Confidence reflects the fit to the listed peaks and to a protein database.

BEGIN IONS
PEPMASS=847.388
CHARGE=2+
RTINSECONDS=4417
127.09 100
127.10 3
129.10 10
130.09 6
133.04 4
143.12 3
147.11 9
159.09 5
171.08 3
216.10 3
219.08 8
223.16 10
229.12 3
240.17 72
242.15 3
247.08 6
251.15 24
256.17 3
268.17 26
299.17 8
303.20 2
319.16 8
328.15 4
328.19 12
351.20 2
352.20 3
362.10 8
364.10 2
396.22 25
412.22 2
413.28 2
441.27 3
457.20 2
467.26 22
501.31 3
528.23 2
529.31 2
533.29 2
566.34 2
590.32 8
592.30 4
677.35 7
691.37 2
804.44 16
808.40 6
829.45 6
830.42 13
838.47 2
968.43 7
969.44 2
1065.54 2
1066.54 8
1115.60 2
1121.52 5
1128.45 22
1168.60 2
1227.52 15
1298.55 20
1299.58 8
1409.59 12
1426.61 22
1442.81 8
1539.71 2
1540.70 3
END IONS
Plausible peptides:
- [+57.0215]-PIQAVC[+57.0215]C[+57.0215]MSGTEGVK [leaning]
Fragment assignments:
  147.11 y(1)
  303.20 y(3)
  533.29 y(5)
  590.32 y(6)
  677.35 y(7)
  808.40 y(8)
  968.43 y(9)
  1128.45 y(10)
  1227.52 y(11)
  1298.55 y(12)
  1426.61 y(13)
  1539.71 y(14)
  268.17 b(2)
  396.22 b(3)
  467.26 b(4)
  566.34 b(5)
  129.10 y(1)-H2O
  130.09 y(1)-NH3
  1409.59 y(13)-NH3
  127.09 a(1)
  240.17 a(2)
  219.08 int MS
  242.15 int IQ
  299.17 int QAV
  133.04 imm(C(cam))

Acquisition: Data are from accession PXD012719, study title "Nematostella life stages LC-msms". Organism of origin: Nematostella vectensis. The sample was digested using trypsin. Spectra were recorded on Q Exactive using HCD fragmentation.